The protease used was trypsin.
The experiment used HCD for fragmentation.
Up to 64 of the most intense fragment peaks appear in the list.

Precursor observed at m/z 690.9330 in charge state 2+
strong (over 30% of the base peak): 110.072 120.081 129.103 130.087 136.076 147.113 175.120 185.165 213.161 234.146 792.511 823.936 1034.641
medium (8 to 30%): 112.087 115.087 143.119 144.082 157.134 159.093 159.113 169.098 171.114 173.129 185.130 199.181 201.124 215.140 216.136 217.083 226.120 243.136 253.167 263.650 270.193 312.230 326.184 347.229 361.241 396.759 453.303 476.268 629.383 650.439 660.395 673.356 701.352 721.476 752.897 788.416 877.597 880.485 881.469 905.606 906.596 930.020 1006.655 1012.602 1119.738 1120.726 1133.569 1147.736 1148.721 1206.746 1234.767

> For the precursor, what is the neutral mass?
The neutral mass is 1379.851 Da, from (m/z − 1.00728) × 2.

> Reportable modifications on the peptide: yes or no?
No, none.

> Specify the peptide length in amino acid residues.
Peptide length = 13 residues.

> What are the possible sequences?
LRVPAIAALELSK
How sure: confident

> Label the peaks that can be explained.
m/z 112.087: R-NH3 immonium
m/z 129.103: y1-H2O+
m/z 130.087: y1-NH3+
m/z 147.113: y1+
m/z 216.136: y2-H2O+
m/z 234.146: y2+
m/z 253.167: b2-NH3+
m/z 270.193: b2+
m/z 347.229: y3+
m/z 361.241: b7++
m/z 396.759: b8++
m/z 453.303: b9++
m/z 476.268: y4+
m/z 650.439: b6+
m/z 660.395: y6+
m/z 721.476: b7+
m/z 792.511: b8+
m/z 877.597: a9+
m/z 905.606: b9+
m/z 1012.602: y10+
m/z 1034.641: b10+
m/z 1147.736: b11+
m/z 1234.767: b12+

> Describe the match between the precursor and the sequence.
Error +1.0 ppm vs. calculated m/z 690.9323.

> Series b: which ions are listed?
b2, b6, b7, b8, b9, b10, b11 and b12.

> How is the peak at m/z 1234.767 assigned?
m/z 1234.767 represents b12+, namely the first 12 residues (LRVPAIAALELS), charge 1+.

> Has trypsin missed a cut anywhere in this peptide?
1, C-terminal to R2.